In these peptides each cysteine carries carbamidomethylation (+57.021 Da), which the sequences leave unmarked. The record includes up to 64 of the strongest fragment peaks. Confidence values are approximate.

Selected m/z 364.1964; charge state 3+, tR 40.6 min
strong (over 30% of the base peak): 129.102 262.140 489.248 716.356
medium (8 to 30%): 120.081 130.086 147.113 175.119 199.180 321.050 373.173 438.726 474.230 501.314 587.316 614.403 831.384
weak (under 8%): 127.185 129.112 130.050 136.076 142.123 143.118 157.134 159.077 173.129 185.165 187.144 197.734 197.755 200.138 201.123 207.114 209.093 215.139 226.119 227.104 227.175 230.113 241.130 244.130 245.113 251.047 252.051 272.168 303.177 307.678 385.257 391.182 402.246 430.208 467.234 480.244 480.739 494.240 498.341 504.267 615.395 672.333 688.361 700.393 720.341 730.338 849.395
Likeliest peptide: ITRTDIEDK (prob. 0.99)
Molecular formula: C45H79N13O18 | Monoisotopic mass: 1089.5666 Da | Share of listed intensity explained: 57% | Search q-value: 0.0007 | Neutral mass: 1089.567 Da | Stretches of unproven order: T4-D5
Explained peaks:
489.248,y8^2
262.140,y2
129.102,y1-18
474.230,internal TRTD
147.113,y1
587.316,b5
130.086,y1-17
373.173,y3-18
438.726,y7^2
480.244,y8-18^2
187.144,a2
504.267,y4
480.739,y8-17^2
245.113,y2-17
391.182,y3
244.130,y2-18
215.139,b2
720.341,y6
700.393,b6
129.112,Imm-R
430.208,y7-17^2

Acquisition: Proteins were proteolysed with trypsin. Fragmented by HCD.